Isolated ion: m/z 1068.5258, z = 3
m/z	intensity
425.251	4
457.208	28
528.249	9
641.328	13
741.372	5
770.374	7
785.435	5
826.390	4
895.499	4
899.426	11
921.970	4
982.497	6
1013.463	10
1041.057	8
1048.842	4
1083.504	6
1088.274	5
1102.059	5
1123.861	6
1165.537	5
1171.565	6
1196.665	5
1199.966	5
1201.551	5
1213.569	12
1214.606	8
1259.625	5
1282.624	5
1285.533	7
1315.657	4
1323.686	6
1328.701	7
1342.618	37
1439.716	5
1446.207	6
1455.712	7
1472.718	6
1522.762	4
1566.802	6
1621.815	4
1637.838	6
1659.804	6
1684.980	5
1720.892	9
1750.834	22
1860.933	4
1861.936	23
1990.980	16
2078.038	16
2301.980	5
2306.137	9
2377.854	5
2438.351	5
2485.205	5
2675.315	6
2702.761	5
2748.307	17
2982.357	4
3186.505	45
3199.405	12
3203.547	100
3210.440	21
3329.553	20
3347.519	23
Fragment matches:
| m/z | ion |
|---|---|
| 457.208 | y3 |
| 528.249 | y4 |
| 641.328 | y5 |
| 770.374 | y6 |
| 899.426 | y7 |
| 1013.463 | y8 |
| 1201.551 | y20-18^2 |
| 1213.569 | y10 |
| 1342.618 | y11 |
| 1455.712 | y12 |
| 1861.936 | b16 |
| 1990.980 | b17 |
| 2078.038 | b18 |
| 3203.547 | prec |
Proposed peptides:
1. VLDELTLSKTDLEM(diox)QIESLNEELAYM(ox)K	very low

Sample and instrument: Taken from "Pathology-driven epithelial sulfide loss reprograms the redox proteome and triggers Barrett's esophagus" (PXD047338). Material from Homo sapiens was analysed. Sample details: material: esophageal biopsy. Protein digestion was performed with trypsin. Acquisition was done on timsTOF Pro 2.